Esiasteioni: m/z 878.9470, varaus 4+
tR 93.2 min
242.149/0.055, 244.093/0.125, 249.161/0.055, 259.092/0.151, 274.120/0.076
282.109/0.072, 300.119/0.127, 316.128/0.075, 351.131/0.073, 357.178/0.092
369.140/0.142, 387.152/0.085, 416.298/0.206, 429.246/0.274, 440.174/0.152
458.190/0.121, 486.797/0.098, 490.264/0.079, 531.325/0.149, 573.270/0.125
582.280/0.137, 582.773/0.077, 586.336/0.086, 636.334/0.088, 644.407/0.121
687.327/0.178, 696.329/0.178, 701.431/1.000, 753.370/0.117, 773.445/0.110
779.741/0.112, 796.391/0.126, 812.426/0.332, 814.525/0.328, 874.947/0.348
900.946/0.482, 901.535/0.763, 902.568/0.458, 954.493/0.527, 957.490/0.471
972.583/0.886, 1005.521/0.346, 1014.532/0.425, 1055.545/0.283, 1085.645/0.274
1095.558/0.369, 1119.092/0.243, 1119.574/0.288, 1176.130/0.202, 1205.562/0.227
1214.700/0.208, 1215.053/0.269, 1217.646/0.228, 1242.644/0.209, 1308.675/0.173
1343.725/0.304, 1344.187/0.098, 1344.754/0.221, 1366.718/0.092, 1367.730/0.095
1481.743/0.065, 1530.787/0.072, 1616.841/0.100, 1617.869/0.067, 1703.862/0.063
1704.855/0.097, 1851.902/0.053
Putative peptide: ETSSALTHAGAHLDLSAFSSWEELASLGLDRLK - high
Modified residues: none; Calculated mass: 3511.7583 Da; Precursor error: +0.2 ppm; Matched intensity: 38%; Protein: Splicing factor 3A subunit 3 (Sf3a3, Q9D554); Protein positions: 232-264; Organism: Mus musculus; Precursor neutral mass: 3511.759 Da; Residues the ladder does not order: E1-H12, L15-S16, A17-S19, S20-E22, E23-L24, R31-K33
Fragment assignments: {"701.431": "y6", "972.583": "y9", "901.535": "y8", "814.525": "y7", "1119.092": "y20²⁺", "1205.562": "b23-H2O²⁺", "1214.700": "y11", "416.298": "y3", "687.327": "b14-H2O²⁺", "696.329": "b14²⁺", "531.325": "y4", "582.280": "b12²⁺", "300.119": "b3-H2O", "796.391": "b16²⁺", "573.270": "b12-H2O²⁺", "644.407": "y5", "458.190": "b5-H2O", "1616.841": "y14", "486.797": "y9²⁺", "387.152": "b4-H2O"}

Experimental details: Source species: Mus musculus. Sample details: material: nuclear extract; extract: GFP-trap immunoprecipitate. Digestion of the proteins employed trypsin. Peptides were fragmented with HCD and the spectra were recorded on Q Exactive HF-X.